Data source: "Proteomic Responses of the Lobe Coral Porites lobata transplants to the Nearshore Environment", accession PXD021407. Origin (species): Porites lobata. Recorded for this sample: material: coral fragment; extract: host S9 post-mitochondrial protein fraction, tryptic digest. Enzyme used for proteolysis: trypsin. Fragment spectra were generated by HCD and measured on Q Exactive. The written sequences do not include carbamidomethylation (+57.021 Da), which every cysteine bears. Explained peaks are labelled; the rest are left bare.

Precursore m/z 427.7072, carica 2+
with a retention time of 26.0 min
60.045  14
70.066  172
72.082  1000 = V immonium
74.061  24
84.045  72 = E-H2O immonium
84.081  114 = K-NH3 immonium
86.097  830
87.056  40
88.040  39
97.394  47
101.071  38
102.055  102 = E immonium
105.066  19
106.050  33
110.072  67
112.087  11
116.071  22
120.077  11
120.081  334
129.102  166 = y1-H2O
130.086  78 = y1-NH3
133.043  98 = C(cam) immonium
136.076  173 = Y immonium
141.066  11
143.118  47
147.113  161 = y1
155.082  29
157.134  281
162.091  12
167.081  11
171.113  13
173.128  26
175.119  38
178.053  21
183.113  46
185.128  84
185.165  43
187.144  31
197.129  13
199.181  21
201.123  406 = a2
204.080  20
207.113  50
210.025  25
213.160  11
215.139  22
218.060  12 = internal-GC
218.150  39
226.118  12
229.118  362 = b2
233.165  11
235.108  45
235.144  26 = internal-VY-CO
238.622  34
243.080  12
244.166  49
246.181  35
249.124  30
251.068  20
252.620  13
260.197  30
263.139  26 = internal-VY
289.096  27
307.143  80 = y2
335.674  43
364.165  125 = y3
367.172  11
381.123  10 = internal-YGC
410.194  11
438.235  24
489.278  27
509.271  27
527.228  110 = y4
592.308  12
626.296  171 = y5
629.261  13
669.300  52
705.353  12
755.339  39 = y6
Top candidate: VEVYGCK
How sure: 99%
Mods: only the fixed ones
Formula: C37H59N9O12S
Precursor error: -0.6 ppm
Backbone bonds with an ion: 6 of 6
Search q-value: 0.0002